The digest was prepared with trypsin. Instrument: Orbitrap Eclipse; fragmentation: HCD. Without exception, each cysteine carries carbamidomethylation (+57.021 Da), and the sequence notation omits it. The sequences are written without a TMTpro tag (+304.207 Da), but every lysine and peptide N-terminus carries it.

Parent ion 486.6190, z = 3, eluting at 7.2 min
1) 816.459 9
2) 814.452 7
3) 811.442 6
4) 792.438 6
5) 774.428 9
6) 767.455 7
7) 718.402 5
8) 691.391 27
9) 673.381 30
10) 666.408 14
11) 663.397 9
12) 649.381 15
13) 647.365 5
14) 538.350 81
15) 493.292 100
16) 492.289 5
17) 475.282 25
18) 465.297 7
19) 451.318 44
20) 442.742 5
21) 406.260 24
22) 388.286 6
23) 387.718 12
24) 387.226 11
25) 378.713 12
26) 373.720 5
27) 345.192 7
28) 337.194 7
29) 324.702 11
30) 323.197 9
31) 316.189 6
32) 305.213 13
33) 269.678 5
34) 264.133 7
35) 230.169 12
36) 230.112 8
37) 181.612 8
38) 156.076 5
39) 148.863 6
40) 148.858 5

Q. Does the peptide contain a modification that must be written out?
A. None to report.

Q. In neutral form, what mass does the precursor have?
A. The expression (m/z − 1.00728) × 3 evaluates to 1456.835 Da.

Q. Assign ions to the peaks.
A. 230.112 [TQ internal], 269.678 [y2²⁺], 305.213 [cleaved tag], 324.702 [y3-H2O²⁺], 406.260 [b1], 451.318 [y1], 465.297 [a2], 475.282 [b2-H2O], 493.292 [b2], 538.350 [y2], 649.381 [y3-NH3], 663.397 [a4], 666.408 [y3], 673.381 [b4-H2O], 691.391 [b4], 767.455 [y4], 774.428 [b5-H2O], 792.438 [b5]

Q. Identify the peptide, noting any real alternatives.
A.
#1 TSPTTQSK, very high, 99%

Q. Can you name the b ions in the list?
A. b1, b2, b4 and b5.

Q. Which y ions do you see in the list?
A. y1, y2, y3 and y4.

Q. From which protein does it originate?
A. Telomere-associated protein RIF1 (RIF1, Q5UIP0), residues 2242 to 2249.

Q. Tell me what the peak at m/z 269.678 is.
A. The peak at m/z 269.678 is y2²⁺: the last 2 residues (SK), charge 2+.